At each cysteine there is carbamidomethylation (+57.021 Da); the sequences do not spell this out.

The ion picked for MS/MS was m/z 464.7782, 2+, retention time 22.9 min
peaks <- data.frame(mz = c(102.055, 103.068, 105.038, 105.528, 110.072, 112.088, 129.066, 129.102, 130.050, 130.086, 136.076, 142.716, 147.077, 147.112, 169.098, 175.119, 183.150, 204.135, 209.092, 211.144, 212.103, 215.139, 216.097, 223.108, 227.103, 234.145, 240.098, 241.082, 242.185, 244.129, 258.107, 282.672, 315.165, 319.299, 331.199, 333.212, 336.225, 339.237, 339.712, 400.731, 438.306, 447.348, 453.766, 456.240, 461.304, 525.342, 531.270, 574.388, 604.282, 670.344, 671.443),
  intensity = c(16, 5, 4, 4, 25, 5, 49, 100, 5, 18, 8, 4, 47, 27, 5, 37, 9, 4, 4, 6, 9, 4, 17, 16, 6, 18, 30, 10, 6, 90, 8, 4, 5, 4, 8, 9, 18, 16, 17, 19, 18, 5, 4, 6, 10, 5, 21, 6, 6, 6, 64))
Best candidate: EQPLKVSK
Chance of being right: 99%
Other contenders: nothing close
Molecular formula: C41H73N11O13
Calculated monoisotopic mass: 927.5389 Da
Matched intensity: 43%
Bonds covered: 6 of 7
Species: Bos taurus
Measured neutral mass: 927.542 Da
Peak identities: 102.06 a1; 129.10 y1-H2O; 130.09 y1-NH3; 147.11 y1; 234.15 y2; 240.10 b2-H2O; 241.08 b2-NH3; 258.11 b2; 333.21 y3; 336.23 y6²⁺; 339.24 internal PLK; 438.31 internal PLKV; 461.30 y4; 574.39 y5; 671.44 y6

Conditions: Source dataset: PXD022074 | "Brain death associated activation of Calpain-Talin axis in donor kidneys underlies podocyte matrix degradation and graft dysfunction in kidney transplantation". Source organism: Homo sapiens. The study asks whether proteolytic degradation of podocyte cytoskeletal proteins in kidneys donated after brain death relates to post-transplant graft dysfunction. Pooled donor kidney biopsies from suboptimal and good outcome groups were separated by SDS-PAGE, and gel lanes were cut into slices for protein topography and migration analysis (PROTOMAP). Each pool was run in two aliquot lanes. Recorded for this sample: run type: fraction series; material: kidney cortex biopsy, pooled; fraction: gel slice 14. Digestion of the proteins employed trypsin. The mass spectrometer was Q Exactive HF.